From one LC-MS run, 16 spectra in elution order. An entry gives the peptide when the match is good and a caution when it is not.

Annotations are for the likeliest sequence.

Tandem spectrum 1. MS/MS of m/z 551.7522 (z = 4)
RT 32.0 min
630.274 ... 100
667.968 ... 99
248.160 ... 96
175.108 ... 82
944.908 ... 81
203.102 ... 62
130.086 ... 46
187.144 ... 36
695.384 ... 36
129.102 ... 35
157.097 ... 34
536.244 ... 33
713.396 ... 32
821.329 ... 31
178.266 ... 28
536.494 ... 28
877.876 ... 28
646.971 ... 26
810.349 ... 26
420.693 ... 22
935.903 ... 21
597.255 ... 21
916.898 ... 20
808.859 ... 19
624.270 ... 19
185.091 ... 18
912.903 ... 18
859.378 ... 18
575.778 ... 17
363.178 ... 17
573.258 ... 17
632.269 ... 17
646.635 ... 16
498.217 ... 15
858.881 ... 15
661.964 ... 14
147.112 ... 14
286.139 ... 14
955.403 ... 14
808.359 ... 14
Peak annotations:
mz,ion
129.102,y1-H2O+
130.086,y1-NH3+
147.112,y1+
175.108,a2+
185.091,b2-H2O+
203.102,b2+
248.160,y2+
286.139,internal IGD
363.178,y6++
420.693,y7++
597.255,y5+
630.274,y17+++
667.968,y18+++
808.359,y14++
808.859,y14++ isotope
858.881,y15++
859.378,y15++ isotope
912.903,y17-CH4SO++
935.903,y17-H2O++
944.908,y17++
955.403,y8+
Shortlist: {"TTIGDTTDKNTTDDKSM(+15.99)DTK": "99%"}
Molecular formula: C86H146N24O41S; Precursor neutral mass: 2202.980 Da

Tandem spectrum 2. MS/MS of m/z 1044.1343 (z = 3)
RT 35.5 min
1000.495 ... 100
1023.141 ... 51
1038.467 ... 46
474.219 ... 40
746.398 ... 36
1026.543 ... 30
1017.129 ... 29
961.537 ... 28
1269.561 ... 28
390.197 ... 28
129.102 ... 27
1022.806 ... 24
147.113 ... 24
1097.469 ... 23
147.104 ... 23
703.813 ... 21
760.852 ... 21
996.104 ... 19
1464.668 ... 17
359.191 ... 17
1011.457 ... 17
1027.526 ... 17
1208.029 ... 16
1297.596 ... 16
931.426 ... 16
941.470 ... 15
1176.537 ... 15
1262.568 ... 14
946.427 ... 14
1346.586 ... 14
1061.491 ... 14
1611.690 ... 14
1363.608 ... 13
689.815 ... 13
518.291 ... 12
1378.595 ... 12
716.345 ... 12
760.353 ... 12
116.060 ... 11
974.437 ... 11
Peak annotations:
mz,ion
129.102,y1-H2O+
147.113,y1+
359.191,b3+
390.197,y3+
474.219,b4+
518.291,y4+
703.813,b12++
716.345,b6+
760.353,b13++
760.852,b13++ isotope
931.426,y16++
1022.806,precursor-CH4SO+++
1023.141,precursor-CH4SO+++ isotope
1038.467,precursor-NH3+++
1061.491,y9+
1097.469,b9+
1208.029,y21++
1262.568,y11+
1269.561,b11+
1346.586,y12-NH3+
1363.608,y12+
1464.668,y13+
1611.690,y14+
Shortlist: {"KTEDEIHEDTAHLM(+15.99)TTSNNNSNNKNEK": "99%"}
Molecular formula: C124H200N40O53S; Precursor neutral mass: 3129.381 Da

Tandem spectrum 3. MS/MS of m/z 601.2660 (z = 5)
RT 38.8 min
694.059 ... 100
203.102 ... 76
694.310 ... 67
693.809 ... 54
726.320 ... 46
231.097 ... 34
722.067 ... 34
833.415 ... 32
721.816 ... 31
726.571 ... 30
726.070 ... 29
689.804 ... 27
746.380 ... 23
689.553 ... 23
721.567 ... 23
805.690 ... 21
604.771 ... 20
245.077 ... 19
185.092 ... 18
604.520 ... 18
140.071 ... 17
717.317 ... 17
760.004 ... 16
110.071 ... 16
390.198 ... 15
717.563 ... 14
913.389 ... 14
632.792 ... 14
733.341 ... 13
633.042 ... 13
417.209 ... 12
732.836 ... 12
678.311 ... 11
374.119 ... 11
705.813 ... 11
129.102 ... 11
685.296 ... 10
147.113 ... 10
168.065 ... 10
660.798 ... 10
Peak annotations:
mz,ion
110.071,H immonium
129.102,y1-H2O+
147.113,y1+
203.102,a2+
231.097,b2+
374.119,internal EDE
390.198,y3+
417.209,y7++
732.836,y13++
733.341,y13++ isotope
746.380,y6+
760.004,y20+++
805.690,y21+++
833.415,y7+
Shortlist: {"TEDEIHEDTAHLM(+15.99)TTSNNNSNNKNEK": "90%"}
Molecular formula: C118H188N38O52S; Precursor neutral mass: 3001.294 Da

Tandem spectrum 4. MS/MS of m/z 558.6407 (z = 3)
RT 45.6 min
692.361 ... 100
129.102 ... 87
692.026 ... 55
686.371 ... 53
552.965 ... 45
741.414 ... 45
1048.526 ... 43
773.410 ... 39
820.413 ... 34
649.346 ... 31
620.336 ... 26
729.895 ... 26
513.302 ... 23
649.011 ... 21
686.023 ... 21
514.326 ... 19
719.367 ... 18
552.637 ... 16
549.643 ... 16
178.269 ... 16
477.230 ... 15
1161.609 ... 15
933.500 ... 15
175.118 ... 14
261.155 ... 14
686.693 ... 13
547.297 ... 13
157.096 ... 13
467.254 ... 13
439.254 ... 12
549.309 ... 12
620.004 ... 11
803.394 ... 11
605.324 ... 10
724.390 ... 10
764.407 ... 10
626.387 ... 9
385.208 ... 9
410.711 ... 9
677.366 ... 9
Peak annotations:
mz,ion
129.102,y1-H2O+
261.155,y2+
385.208,internal SSPL
410.711,y7++
439.254,internal PLLD
467.254,y8++
477.230,y4+
513.302,b5+
552.637,precursor-H2O+++
552.965,precursor-NH3+++
605.324,y5+
626.387,b6+
677.366,y12-H2O++
686.371,y12++
719.367,y6+
724.390,b7-NH3+
729.895,y13++
741.414,b7+
764.407,b14++
773.410,y14++
803.394,y7-NH3+
820.413,y7+
933.500,y8+
1048.526,y9+
1161.609,y10+
Shortlist: {"KSSPLLDITNKSENK": "99%"}
Molecular formula: C71H124N20O26; Precursor neutral mass: 1672.900 Da

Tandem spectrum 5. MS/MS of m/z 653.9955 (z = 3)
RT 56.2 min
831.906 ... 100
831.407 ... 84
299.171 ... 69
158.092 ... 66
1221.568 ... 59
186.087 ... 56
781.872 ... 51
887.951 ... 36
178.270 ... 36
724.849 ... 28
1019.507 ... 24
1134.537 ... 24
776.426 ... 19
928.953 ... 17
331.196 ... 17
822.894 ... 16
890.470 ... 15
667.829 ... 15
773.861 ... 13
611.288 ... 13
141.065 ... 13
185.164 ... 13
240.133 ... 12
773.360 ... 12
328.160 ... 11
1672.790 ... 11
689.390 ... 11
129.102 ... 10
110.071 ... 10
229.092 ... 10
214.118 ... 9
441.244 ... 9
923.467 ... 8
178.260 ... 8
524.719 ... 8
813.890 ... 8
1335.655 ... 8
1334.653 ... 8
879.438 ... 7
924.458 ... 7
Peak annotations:
mz,ion
129.102,y1-H2O+
158.092,a2+
186.087,b2+
214.118,internal VN
229.092,internal NN
299.171,b3+
328.160,internal VNN
331.196,y3+
441.244,internal IVNN
611.288,y11++
667.829,y12++
689.390,y6+
724.849,y13++
773.360,y14-NH3++
773.861,y14-NH3++ isotope
776.426,y7+
781.872,y14++
822.894,y15-NH3++
831.407,y15++
831.906,y15++ isotope
879.438,y16-NH3++
887.951,y16++
890.470,y8+
923.467,y17++
1019.507,y9+
1134.537,y10+
1221.568,y11+
1334.653,y12+
1335.655,y12+ isotope
Shortlist: {"NAIVNNLSDENSTTRPSK": "99%"}
Molecular formula: C79H134N26O32; Precursor neutral mass: 1958.965 Da

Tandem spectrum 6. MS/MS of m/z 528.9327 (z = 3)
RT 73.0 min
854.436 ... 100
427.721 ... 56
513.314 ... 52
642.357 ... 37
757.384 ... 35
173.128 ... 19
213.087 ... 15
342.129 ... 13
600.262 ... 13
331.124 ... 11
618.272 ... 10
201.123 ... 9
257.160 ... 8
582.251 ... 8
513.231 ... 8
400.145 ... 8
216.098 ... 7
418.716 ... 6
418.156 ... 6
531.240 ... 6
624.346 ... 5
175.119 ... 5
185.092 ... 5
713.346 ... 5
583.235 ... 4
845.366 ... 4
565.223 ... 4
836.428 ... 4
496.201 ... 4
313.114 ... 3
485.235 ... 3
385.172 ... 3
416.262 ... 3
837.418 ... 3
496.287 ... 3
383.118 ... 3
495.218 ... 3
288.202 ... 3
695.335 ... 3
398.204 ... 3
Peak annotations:
mz,ion
173.128,a2+
175.119,y1+
185.092,internal PD-CO
201.123,b2+
213.087,internal PD
216.098,internal SQ
257.160,y4++
288.202,y2+
313.114,internal SQD-H2O
331.124,internal SQD
342.129,internal PDE
398.204,b4-H2O+
416.262,y3+
418.156,internal SQDS
418.716,y7-H2O++
427.721,y7++
496.287,y4-NH3+
513.231,b5-H2O+
513.314,y4+
531.240,b5+
600.262,b6-H2O+
618.272,b6+
624.346,y5-H2O+
642.357,y5+
713.346,b7-H2O+
757.384,y6+
836.428,y7-H2O+
837.418,y7-NH3+
854.436,y7+
Shortlist: {"SLSQDSIPDEPQLR": "99%"}
Molecular formula: C66H109N19O26; Precursor neutral mass: 1583.776 Da

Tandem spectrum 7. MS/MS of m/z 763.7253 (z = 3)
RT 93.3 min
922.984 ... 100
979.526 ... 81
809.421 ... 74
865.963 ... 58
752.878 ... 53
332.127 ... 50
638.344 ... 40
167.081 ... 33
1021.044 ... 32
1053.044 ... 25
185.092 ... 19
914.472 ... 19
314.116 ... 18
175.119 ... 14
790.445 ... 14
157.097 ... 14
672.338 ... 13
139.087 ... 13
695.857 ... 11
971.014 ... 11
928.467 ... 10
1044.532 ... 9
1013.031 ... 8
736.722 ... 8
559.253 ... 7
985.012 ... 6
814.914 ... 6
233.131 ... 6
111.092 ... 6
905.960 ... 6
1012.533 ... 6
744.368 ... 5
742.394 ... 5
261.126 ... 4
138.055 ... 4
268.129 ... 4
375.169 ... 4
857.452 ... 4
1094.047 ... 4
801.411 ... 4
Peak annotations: none made
Shortlist: no confident match
Precursor neutral mass: 2288.154 Da

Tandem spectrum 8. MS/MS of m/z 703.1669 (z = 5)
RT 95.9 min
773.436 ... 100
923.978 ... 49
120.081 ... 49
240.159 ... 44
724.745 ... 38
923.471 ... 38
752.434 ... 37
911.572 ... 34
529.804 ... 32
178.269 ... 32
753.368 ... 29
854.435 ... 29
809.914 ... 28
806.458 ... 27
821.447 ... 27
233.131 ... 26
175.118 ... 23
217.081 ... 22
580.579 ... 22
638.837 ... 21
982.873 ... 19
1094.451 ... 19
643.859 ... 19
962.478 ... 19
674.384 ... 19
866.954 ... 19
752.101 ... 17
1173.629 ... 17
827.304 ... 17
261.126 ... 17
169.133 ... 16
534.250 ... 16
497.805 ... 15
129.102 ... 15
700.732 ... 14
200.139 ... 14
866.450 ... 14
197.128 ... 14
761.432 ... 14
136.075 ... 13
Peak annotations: none made
Shortlist: not identified
Precursor neutral mass: 3510.798 Da

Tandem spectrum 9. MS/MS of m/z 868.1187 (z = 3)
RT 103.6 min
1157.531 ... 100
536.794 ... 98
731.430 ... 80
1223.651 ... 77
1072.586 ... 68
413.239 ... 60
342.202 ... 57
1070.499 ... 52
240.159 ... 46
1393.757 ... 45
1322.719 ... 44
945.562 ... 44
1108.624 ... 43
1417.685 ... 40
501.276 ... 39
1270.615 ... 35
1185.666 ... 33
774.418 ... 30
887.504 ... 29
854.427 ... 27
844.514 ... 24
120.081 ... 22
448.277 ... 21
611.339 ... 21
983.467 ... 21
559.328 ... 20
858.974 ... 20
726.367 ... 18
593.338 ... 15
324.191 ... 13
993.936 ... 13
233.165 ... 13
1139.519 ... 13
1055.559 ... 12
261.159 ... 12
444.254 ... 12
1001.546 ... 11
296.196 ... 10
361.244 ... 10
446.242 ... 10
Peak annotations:
mz,ion
120.081,F immonium
536.794,y9++
593.338,y10++
1055.559,y9-NH3+
1072.586,y9+
1185.666,y10+
1270.615,b11+
1417.685,b12+
Shortlist: {"IIRQEPSDSPM(+15.99)FIINRNTGEIR": "60%"}
Precursor neutral mass: 2601.334 Da

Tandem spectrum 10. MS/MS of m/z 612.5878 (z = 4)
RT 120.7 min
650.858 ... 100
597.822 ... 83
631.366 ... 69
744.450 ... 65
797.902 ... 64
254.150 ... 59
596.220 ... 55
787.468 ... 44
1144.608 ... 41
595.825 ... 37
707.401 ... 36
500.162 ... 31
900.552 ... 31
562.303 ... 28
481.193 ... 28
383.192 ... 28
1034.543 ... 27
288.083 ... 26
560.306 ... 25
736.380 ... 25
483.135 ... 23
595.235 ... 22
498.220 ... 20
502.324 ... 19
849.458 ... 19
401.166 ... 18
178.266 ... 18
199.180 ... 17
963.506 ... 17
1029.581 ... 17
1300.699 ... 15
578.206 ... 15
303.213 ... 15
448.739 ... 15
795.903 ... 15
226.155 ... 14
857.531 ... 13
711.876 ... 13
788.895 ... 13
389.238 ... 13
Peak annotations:
mz,ion
288.083,internal DGD
389.238,y3+
401.166,internal LDGD
502.324,y4+
560.306,b9++
595.825,b10++
631.366,y5+
744.450,y6+
795.903,b14++
857.531,y7+
1029.581,y9+
1144.608,y10+
Shortlist: {"RLIAHDWLNALDGDLIELLEK": "90%"}
Molecular formula: C111H179N29O33; Precursor neutral mass: 2446.322 Da

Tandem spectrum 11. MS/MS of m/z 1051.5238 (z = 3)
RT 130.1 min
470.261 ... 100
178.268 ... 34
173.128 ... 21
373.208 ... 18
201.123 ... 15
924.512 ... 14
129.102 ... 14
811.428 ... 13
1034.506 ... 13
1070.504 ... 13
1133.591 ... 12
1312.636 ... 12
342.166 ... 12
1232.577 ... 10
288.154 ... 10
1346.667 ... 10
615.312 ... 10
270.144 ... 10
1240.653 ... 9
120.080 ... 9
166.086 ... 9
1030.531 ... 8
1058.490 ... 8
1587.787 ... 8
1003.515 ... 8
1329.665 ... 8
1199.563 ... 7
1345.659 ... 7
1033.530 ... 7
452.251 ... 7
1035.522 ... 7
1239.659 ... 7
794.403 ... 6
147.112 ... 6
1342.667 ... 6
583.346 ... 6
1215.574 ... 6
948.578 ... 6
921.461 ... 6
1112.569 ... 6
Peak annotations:
mz,ion
120.080,F immonium
129.102,y1-H2O+
147.112,y1+
173.128,a2+
201.123,b2+
270.144,b3-H2O+
288.154,b3+
470.261,internal EIIN
794.403,y13++
1003.515,y8+
1034.506,b9+
1133.591,b10+
1232.577,y10+
1345.659,y11+
1346.667,y11+ isotope
1587.787,y13+
Shortlist: {"SLSINEKDFVTM(+15.99)AIEIINDIRDDDIEK": "90%"}
Molecular formula: C135H222N34O50S; Precursor neutral mass: 3151.550 Da

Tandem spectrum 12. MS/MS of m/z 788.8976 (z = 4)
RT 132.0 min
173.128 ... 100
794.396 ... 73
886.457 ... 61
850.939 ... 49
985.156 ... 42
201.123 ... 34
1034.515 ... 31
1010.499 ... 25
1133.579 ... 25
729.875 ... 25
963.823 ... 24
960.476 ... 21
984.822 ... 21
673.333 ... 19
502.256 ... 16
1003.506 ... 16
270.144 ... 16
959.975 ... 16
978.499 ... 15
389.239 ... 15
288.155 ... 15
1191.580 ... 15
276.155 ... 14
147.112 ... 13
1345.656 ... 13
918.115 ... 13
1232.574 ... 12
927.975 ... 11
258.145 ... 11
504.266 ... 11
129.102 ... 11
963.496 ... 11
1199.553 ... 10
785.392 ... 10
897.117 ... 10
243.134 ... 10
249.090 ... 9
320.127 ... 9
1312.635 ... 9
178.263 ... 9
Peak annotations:
mz,ion
129.102,y1-H2O+
147.112,y1+
173.128,a2+
201.123,b2+
243.134,internal IE
249.090,internal TM(+15.99)
258.145,y2-H2O+
270.144,b3-H2O+
276.155,y2+
288.155,b3+
320.127,internal TM(+15.99)A
389.239,y3+
502.256,y8++
504.266,y4+
673.333,y11++
729.875,y12++
785.392,y13-H2O++
794.396,y13++
850.939,y14++
886.457,y15++
918.115,y23+++
927.975,y16-CH4SO++
959.975,y16++
960.476,y16++ isotope
978.499,y17-CH4SO++
984.822,y25+++
985.156,y25+++ isotope
1003.506,y8+
1010.499,y17++
1034.515,b9+
1133.579,b10+
1232.574,y10+
1345.656,y11+
Shortlist: {"SLSINEKDFVTM(+15.99)AIEIINDIRDDDIEK": "99%"}
Molecular formula: C135H222N34O50S; Precursor neutral mass: 3151.561 Da

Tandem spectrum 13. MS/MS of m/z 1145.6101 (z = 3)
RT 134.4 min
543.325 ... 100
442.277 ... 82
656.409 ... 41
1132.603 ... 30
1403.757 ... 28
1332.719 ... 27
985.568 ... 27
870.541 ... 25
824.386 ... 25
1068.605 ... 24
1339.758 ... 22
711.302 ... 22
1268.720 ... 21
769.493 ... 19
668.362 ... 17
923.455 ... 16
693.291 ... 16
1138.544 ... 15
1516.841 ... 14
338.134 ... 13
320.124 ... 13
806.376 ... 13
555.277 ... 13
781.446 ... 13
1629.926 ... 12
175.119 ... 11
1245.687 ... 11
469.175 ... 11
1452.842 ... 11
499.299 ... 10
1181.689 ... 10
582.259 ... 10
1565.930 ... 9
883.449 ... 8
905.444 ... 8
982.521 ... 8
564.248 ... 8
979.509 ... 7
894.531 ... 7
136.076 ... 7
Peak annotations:
mz,ion
136.076,Y immonium
175.119,y1+
320.124,b3-H2O+
338.134,b3+
442.277,y4+
469.175,b4+
543.325,y5+
555.277,internal PLTEN
564.248,b5-H2O+
582.259,b5+
656.409,y6+
668.362,internal PLTENI
693.291,b6-H2O+
711.302,b6+
769.493,y7+
806.376,b7-H2O+
824.386,b7+
870.541,y8+
905.444,b8-H2O+
923.455,b8+
985.568,y9+
1068.605,y10-CH4SO+
1132.603,y10+
1138.544,b10+
1181.689,y11-CH4SO+
1245.687,y11+
1268.720,y12-CH4SO+
1332.719,y12+
1339.758,y13-CH4SO+
1403.757,y13+
1452.842,y14-CH4SO+
1516.841,y14+
1565.930,y15-CH4SO+
1629.926,y15+
Shortlist: {"SSYMLELVNTPLTENILIASLM(+15.99)DTLITPAVR": "99%"}
Molecular formula: C152H256N36O49S2; Precursor neutral mass: 3433.808 Da

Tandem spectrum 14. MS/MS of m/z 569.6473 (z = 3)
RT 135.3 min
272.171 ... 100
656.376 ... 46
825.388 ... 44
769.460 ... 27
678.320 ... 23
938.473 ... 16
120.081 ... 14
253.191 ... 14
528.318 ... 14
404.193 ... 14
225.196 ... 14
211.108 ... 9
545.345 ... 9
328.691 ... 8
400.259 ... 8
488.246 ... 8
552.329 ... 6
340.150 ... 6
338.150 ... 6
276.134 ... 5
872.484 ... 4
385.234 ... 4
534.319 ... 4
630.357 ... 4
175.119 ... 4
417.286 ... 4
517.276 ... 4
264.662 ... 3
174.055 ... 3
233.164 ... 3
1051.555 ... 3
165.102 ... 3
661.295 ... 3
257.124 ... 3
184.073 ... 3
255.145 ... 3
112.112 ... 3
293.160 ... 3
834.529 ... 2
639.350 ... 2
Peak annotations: none made
Shortlist: unassigned
Precursor neutral mass: 1705.920 Da

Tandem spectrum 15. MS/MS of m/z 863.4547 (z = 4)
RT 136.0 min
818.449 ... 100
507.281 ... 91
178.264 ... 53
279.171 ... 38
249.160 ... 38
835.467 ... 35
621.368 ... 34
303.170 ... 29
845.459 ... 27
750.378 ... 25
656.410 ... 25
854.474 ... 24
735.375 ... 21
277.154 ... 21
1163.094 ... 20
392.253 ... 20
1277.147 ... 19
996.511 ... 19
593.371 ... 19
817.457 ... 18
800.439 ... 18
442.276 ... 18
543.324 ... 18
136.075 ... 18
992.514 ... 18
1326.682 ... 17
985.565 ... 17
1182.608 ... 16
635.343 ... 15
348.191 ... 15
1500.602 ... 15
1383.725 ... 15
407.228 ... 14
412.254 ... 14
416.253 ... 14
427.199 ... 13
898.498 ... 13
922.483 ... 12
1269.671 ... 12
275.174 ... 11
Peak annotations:
mz,ion
136.075,Y immonium
442.276,y4+
543.324,y5+
656.410,y6+
985.565,y9+
Shortlist: {"SSYM(+15.99)LELVNTPLTENILIASLM(+15.99)DTLITPAVR": "60%"}
Precursor neutral mass: 3449.790 Da

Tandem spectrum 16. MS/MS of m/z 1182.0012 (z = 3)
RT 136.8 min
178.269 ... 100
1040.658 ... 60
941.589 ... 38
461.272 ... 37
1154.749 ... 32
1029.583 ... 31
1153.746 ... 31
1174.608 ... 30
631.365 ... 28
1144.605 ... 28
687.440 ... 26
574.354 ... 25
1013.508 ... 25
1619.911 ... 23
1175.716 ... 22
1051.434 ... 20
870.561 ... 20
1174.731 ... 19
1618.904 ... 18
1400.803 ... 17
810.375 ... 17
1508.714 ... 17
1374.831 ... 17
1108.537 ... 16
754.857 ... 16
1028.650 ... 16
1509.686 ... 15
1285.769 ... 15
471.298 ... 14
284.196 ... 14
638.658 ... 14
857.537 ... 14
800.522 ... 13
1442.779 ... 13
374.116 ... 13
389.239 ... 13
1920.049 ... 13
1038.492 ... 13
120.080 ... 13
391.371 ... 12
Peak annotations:
mz,ion
120.080,F immonium
284.196,internal LAV
461.272,y4+
471.298,b8++
574.354,y5+
687.440,y6+
800.522,y7+
870.561,b7+
941.589,b8+
1040.658,b9+
1153.746,b10+
1154.749,b10+ isotope
1374.831,y12+
1618.904,y14+
1619.911,y14+ isotope
Shortlist: {"FRVLQLLAVIMDNIGEIDESLFNLLILSLNK": "90%"}
Molecular formula: C163H271N39O46S; Precursor neutral mass: 3542.982 Da

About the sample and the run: Origin (species): Saccharomyces cerevisiae. Purified proteins crosslinked with BS3 (or EDC/NHS), resolved by SDS-PAGE, bands reduced, alkylated, digested with GluC plus trypsin or trypsin only; EASY-Spray 50 cm C18 nanoLC, Orbitrap Fusion Lumos, high/high MS and MS2 in Orbitrap. Enzymatic digestion was performed using trypsin. The instrument used was Orbitrap Fusion Lumos.